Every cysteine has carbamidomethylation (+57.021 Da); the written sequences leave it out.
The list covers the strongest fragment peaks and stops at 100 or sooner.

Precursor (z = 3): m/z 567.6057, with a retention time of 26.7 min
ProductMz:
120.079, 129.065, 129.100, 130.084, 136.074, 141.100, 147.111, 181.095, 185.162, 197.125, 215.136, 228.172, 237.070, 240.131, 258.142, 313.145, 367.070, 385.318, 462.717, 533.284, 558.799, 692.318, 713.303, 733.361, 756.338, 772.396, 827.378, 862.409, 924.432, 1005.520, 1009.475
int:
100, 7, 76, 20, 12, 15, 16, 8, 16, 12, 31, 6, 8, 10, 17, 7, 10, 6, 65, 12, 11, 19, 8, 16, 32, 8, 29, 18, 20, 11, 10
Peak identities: [(147.111, "y(1) +K"), (533.284, "y(4) +KEE"), (733.361, "y(6) +AE"), (862.409, "y(7) +E"), (1009.475, "y(8) +F"), (692.318, "b(6)"), (129.100, "y(1)-H2O"), (130.084, "y(1)-NH3"), (258.142, "y(2)-H2O"), (120.079, "immonium F")]
Candidate: KTEGEFFEAEKEEK
Certainty: high
PTMs: none
Chemical formula: C75H113N17O28
Theoretical neutral mass: 1699.7941 Da
Mass error: +0.7 ppm
Backbone bonds with an ion: 5 of 13
Neutral mass: 1699.795 Da

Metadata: Source species: Arabidopsis thaliana. Enzyme: trypsin. Fragment spectra were generated by HCD and measured on Orbitrap Exploris 480.